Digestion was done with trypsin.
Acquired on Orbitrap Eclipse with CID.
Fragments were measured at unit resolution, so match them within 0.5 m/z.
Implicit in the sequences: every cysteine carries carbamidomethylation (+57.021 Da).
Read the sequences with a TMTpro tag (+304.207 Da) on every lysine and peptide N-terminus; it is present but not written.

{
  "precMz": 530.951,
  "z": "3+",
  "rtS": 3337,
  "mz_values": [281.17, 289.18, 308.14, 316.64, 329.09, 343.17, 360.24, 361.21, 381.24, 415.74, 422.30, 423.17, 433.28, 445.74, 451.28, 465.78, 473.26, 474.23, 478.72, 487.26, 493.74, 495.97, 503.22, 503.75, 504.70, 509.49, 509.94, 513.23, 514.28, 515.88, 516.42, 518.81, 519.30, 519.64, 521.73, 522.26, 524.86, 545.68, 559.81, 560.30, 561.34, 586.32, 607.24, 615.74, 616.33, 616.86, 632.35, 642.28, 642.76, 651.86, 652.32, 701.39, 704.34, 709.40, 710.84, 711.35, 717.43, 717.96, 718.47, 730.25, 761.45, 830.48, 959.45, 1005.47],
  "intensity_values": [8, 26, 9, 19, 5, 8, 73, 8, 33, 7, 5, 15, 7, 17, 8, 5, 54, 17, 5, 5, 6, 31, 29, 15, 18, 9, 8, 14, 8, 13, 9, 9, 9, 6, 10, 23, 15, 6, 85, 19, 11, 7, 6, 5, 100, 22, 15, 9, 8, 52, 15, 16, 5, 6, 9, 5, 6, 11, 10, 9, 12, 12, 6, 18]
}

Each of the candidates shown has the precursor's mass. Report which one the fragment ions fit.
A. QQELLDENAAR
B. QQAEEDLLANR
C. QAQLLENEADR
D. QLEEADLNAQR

Choice B, QQAEEDLLANR. Count of matched b and y ions: 5 for A, 14 for B, 5 for C and 1 for D.

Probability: 99%
Peak assignments: 289.18 y2, 343.17 y3-NH3, 360.24 y3, 361.21 y3 M+1, 381.24 b4 2+, 415.74 y7 2+, 433.28 b1, 445.74 b5 2+, 473.26 y4, 474.23 y4 M+1, 503.22 b6 2+, 515.88 y9 2+, 559.81 b7 2+, 586.32 y5, 616.33 b8 2+, 632.35 b3, 651.86 b9 2+, 701.39 y6, 761.45 b4, 830.48 y7, 959.45 y8, 1005.47 b6